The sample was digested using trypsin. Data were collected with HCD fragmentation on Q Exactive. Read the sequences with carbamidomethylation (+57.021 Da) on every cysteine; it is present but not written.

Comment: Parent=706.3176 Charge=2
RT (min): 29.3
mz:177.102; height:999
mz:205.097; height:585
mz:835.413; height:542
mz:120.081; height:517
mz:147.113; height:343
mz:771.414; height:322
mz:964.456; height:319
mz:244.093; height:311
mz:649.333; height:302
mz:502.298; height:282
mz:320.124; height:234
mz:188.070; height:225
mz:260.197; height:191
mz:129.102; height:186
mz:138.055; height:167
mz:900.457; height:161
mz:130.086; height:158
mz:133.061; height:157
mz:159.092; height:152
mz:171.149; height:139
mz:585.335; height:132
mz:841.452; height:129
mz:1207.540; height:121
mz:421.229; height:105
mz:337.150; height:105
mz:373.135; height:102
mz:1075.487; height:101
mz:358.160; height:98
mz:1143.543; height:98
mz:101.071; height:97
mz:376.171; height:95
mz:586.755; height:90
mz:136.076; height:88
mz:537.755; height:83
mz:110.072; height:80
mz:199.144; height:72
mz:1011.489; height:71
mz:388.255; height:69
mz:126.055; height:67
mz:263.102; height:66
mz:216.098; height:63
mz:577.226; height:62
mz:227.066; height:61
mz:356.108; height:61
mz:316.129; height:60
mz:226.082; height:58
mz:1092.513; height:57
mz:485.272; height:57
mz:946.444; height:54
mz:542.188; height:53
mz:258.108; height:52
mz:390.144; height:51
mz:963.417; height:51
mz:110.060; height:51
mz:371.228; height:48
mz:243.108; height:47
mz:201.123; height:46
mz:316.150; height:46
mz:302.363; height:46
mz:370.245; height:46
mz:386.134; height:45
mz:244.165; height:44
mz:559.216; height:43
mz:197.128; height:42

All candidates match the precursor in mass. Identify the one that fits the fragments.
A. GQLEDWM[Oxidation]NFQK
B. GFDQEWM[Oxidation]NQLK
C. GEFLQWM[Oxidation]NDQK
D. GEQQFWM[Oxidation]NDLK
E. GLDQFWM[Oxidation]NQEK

B

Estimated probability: 99%
Matched peaks: a2 at 177.102; b2 at 205.097; y6 at 835.413; immonium F at 120.081; y1 at 147.113; y6-CH4SO at 771.414; y7 at 964.456; int DQ at 244.093; y5 at 649.333; y4 at 502.298; b3 at 320.124; y2 at 260.197; y1-H2O at 129.102; y7-CH4SO at 900.457; y1-NH3 at 130.086; immonium W at 159.092; y5-CH4SO at 585.335; y9 at 1207.540; int DQE at 373.135; y8-NH3 at 1075.487; y9-CH4SO at 1143.543; immonium Q at 101.071; y8-H2O++ at 537.755; y3 at 388.255; int FD at 263.102; int DQ-CO at 216.098; b5 at 577.226; int EW at 316.129; y8 at 1092.513; y4-NH3 at 485.272; y7-H2O at 946.444; int QE at 258.108; int M[Oxidation]NQ at 390.144; y3-NH3 at 371.228; int NQ at 243.108; y3-H2O at 370.245; b5-H2O at 559.216